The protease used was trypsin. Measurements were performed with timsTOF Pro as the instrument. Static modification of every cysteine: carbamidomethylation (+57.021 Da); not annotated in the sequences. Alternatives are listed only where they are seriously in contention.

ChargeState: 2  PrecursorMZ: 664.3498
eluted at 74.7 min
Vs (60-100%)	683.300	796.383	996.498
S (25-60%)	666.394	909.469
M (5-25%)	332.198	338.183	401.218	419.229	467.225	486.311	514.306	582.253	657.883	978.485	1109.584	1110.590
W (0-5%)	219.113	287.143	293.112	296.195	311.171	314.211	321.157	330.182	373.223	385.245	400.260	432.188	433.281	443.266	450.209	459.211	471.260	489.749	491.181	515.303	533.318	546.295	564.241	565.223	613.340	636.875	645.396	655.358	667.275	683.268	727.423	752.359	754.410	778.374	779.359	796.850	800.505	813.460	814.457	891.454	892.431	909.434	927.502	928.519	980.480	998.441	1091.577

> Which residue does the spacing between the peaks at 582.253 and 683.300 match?
Here the gap is 101.047, a match for threonine (T) with its residue mass of 101.048.

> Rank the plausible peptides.
- AFLSILTDEYR	99%

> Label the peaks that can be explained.
| m/z | ion |
|---|---|
| 219.113 | b2 |
| 293.112 | internal-EY |
| 321.157 | y2-NH3 |
| 332.198 | b3 |
| 338.183 | y2 |
| 401.218 | b4-H2O |
| 419.229 | b4 |
| 459.211 | internal-LTDE |
| 467.225 | y3 |
| 489.749 | y8-H2O++ |
| 514.306 | b5-H2O |
| 546.295 | y9-H2O++ |
| 564.241 | y4-H2O |
| 565.223 | y4-NH3 |
| 582.253 | y4 |
| 645.396 | b6 |
| 683.300 | y5 |
| 778.374 | y6-H2O |
| 779.359 | y6-NH3 |
| 796.383 | y6 |
| 891.454 | y7-H2O |
| 909.469 | y7 |
| 978.485 | y8-H2O |
| 996.498 | y8 |
| 1091.577 | y9-H2O |
| 1109.584 | y9 |
| 1110.590 | y9 isotope |